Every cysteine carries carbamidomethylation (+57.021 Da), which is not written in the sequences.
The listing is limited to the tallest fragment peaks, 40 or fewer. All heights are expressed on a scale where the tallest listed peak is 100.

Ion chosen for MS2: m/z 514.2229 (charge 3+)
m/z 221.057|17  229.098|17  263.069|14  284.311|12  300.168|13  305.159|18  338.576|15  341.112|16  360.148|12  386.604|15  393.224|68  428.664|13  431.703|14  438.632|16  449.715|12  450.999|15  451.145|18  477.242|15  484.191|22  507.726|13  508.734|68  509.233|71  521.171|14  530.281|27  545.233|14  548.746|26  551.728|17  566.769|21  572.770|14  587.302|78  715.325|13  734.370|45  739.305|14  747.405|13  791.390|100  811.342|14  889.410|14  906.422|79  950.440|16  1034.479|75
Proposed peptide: DM(+15.99)FPQDGFGHAFR
Certainty: 0.99
Modified residues: oxidation on M2
Elemental formula: C69H93N19O20S
Calculated monoisotopic mass: 1539.6565 Da
Intensity explained: 60%
Bond coverage: 8 of 12
Residues the ladder does not order: D1-M2, F3-P4, A11-R13
Interpreted peaks: 393.224 = y3, 530.281 = y4, 587.302 = y5, 734.370 = y6, 791.390 = y7, 906.422 = y8, 1034.479 = y9, 263.069 = b2, 305.159 = y2-NH3, 508.734 = y9-H2O++, 509.233 = y9-NH3++, 545.233 = internal-PQDGF

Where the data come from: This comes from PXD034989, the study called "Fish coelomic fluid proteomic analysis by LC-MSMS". Digestion enzyme: trypsin. The spectra were recorded on timsTOF Pro.